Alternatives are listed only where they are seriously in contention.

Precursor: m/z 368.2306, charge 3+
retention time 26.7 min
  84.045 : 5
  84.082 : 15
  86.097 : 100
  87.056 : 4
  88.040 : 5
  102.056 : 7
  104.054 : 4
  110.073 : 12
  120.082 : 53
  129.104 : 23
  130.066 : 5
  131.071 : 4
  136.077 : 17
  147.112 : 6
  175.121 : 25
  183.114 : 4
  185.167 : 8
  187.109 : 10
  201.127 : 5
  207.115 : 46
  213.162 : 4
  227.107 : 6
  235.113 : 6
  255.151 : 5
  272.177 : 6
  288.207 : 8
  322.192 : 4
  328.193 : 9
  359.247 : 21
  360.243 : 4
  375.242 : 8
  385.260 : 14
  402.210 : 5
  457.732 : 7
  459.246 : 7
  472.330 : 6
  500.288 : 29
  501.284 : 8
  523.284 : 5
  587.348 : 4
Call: IKPEYLALR - 45%
Precursor neutral mass: 1101.670 Da
Peak identities:
ion	m/z
imm E-18	84.045
imm K-17	84.082
imm L/I	86.097
imm E	102.056
imm Y	136.077
y1	175.121
y2	288.207
y3	359.247
y4	472.330

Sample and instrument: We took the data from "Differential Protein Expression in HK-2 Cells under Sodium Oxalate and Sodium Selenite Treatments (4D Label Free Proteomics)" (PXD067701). In terms of species, the sample is from Homo sapiens. Sample conditions: strain: HK-2; material: cells. Proteolytic enzyme: trypsin. Instrument used: Q Exactive. Fragmentation used: HCD.